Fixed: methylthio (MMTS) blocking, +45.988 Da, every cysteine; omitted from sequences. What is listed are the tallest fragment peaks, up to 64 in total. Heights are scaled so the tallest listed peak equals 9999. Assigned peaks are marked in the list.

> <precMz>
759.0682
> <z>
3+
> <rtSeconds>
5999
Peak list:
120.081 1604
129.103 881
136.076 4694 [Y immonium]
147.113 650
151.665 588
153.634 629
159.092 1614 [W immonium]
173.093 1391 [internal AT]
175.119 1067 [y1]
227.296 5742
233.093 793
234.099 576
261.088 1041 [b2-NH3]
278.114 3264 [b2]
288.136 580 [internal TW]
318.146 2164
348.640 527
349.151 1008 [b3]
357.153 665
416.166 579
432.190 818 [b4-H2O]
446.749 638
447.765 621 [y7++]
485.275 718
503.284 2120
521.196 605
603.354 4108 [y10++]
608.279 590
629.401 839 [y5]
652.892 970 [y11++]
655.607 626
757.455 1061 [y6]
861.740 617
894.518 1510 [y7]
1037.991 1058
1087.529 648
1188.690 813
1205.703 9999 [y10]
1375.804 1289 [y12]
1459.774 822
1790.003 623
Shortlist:
#1 YNATWYTAVPTIHQIILDR (confident)
Mods: none | Molecular formula: C106H159N27O29 | Calculated monoisotopic mass: 2274.1797 Da | Error: +1.3 ppm | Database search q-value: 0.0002 | Stretches of unproven order: Y1-N2, T4-T7, P10-I12, I15-D18

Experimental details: Origin (species): Arabidopsis thaliana. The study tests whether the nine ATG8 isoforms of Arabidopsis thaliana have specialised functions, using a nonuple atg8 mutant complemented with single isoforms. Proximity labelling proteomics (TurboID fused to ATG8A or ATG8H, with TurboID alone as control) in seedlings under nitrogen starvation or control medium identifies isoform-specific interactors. The sample: strain: Col-0; material: seedlings, 7-day-old; extract: streptavidin pull-down of biotinylated proteins, on-bead trypsin digest. Proteins were cut into peptides with trypsin. Instrument: Orbitrap Exploris 480 (fragmentation by HCD).